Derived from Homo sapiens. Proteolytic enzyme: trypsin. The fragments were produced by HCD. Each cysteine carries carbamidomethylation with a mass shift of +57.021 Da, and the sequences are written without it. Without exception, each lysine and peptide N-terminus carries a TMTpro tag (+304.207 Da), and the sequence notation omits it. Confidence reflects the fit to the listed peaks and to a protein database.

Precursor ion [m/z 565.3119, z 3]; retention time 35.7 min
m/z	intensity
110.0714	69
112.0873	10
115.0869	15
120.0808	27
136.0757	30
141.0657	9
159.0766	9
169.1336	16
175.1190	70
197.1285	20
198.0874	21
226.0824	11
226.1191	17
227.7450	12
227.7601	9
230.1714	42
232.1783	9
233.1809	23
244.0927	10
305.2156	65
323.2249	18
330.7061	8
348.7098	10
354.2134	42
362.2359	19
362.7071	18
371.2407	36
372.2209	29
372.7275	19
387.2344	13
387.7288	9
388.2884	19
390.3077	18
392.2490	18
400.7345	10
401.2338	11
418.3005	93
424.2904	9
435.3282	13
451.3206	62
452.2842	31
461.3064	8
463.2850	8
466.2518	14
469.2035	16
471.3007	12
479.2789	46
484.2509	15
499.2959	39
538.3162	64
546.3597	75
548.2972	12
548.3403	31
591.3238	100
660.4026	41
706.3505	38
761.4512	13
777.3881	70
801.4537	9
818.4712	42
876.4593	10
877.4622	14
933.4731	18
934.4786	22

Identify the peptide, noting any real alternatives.
1) LQNTGVADGYPVR (high, 99%)

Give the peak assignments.
y(1)+ 175.1190; y(3)+ 371.2407; y(5)+ 591.3238; y(6)+ 706.3505; y(7)+ 777.3881; y(8)+ 876.4593; y(9)+ 933.4731; b(1)+ 418.3005; b(2)+ 546.3597; b(3)+ 660.4026; b(4)+ 761.4512; b(5)+ 818.4712; y(3)-NH3+ 354.2134; b(5)-NH3+ 801.4537; a(1)+ 390.3077; int. TG-H2O 141.0657; int. TG 159.0766; int. PV-CO 169.1336; int. PV 197.1285; int. ADG 244.0927; R-NH3 immonium 112.0873; Y immonium 136.0757; tag ion 305.2156